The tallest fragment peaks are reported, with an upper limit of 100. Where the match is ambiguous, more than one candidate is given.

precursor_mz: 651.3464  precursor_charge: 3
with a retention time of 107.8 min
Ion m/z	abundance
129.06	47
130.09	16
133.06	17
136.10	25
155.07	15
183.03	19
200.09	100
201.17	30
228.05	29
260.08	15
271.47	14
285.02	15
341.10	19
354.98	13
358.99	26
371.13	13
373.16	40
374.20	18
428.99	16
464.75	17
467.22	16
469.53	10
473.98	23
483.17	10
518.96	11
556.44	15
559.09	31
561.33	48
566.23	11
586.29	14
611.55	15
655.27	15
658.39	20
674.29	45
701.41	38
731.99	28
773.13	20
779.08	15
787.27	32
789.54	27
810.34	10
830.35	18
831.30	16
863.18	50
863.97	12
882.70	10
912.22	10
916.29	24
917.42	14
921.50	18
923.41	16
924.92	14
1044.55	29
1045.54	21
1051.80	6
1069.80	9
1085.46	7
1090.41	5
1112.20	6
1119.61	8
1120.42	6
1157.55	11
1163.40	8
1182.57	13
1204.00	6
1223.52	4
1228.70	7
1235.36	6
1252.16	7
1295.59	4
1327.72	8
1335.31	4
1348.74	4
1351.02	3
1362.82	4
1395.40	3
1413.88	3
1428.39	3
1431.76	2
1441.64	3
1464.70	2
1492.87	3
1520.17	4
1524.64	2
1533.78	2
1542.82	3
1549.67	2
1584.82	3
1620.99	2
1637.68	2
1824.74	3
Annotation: 473.98 [y4] | 561.33 [y5] | 674.29 [y6] | 787.27 [y7] | 916.29 [y8] | 1044.55 [y9] | 1157.55 [y10] | 1228.70 [y11] | 658.39 [y12^2+] | 731.99 [y13^2+] | 789.54 [y14^2+] | 863.18 [y15^2+] | 228.05 [b2] | 518.96 [b9^2+] | 200.09 [a2] | 917.42 [y8 M+1] | 1045.54 [y9 M+1]
Sequence: NIFDFSALKELLSGQNR (firm, 99%)
Modifications: none | Elemental formula: C87H138N24O27 | Theoretical neutral mass: 1951.0163 Da | Precursor error: +0.5 ppm | Precursor neutral mass: 1951.017 Da | Order not shown by the fragments: N1-I2, G14-R17

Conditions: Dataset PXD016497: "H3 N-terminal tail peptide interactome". Sample species: Xenopus laevis. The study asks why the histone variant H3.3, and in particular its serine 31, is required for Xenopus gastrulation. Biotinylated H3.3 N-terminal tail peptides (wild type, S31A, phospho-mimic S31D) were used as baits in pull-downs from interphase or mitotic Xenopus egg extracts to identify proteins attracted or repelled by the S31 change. Sample details: material: egg extract; extract: biotinylated H3.3 N-terminal tail peptide pull-down, streptavidin beads. Proteolysis: trypsin. Instrument: Orbitrap Fusion; fragmentation: HCD. Fragments were measured at unit resolution, so match them within 0.5 m/z.